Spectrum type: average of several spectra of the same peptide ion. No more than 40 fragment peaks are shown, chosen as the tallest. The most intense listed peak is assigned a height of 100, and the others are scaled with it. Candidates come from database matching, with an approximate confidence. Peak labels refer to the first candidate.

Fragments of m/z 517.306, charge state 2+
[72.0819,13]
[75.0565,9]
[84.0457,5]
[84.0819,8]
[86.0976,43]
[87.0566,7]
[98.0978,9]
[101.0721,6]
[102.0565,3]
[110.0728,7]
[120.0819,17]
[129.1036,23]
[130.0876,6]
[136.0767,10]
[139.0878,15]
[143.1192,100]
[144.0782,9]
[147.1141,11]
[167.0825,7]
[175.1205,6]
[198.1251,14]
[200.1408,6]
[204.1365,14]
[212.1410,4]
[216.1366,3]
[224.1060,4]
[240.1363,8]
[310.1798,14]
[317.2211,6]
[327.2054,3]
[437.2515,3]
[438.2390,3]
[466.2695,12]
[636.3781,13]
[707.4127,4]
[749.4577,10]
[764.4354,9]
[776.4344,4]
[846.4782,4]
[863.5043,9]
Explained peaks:
  147.1141 y1+ +K
  310.1798 y2+ +Y
  466.2695 y4+ +GV
  636.3781 y6+ +GI
  749.4577 y7+ +L
  863.5043 y8+ +N
  129.1036 y1-H2O+
  130.0876 y1-NH3+
  846.4782 y8-NH3+
  437.2515 b4-H2O+
  438.2390 b4-NH3+
  707.4127 b7-NH3+
  143.1192 a1+
  327.2054 GIGV internal
  72.0819 immonium V
  84.0819 immonium K-NH3
  86.0976 immonium L/I
  87.0566 immonium N
  136.0767 immonium Y
Possible sequences:
#1 [+57.0215]-INLGIGVYK, probability 99%
Chemical formula: C48H80N12O13 | Calculated monoisotopic mass: 1032.5968 Da | Bonds covered: 6 of 8 | From protein: Aspartate aminotransferase (aspC, P00509) | Location: 29-37 | Order taken from the database: G4-I5, G6-V7

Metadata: Species of origin: Escherichia coli. Fragmentation by HCD.